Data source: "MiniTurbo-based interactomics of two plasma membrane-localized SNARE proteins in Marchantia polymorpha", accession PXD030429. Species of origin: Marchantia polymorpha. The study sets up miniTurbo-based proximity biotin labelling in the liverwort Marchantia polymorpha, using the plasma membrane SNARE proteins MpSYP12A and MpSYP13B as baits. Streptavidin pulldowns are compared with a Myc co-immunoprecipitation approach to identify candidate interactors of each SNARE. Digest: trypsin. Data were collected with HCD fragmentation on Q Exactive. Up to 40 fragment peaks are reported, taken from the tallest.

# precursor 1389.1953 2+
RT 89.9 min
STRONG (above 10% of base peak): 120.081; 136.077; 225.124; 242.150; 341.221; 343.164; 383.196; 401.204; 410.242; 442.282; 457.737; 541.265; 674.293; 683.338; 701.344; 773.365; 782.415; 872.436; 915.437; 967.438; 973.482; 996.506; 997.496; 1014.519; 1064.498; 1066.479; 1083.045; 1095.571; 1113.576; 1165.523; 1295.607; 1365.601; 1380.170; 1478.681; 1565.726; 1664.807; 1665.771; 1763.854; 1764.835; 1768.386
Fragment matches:
mz,ion
773.365,y7
967.438,y9 +GH
1064.498,y10 +P
1165.523,y11 +T
1365.601,y13 +AE
1478.681,y14 +L
1565.726,y15 +S
1664.807,y16 +V
1763.854,y17 +V
242.150,b2 +LQ
341.221,b3 +V
701.344,b7
915.437,b9 +VD
1014.519,b10 +V
1113.576,b11 +V
225.124,b2-NH3
683.338,b7-H2O
782.415,b8-H2O
996.506,b10-H2O
997.496,b10-NH3
1095.571,b11-H2O
1380.170,precursor-H2O(2+)
401.204,internal SVDV
Suggested sequence: LQVDSASVDVVVSLAETPGHHSSLC[+57.0215]LG [0.99]
Calculated mass: 2776.3702 Da
Precursor mass error: +2.1 ppm
Intensity explained: 70%
Bonds covered: 13 of 26
Order taken from the database: L1-Q2, D4-S7, V8-D9, A15-E16, G19-H20, H21-G27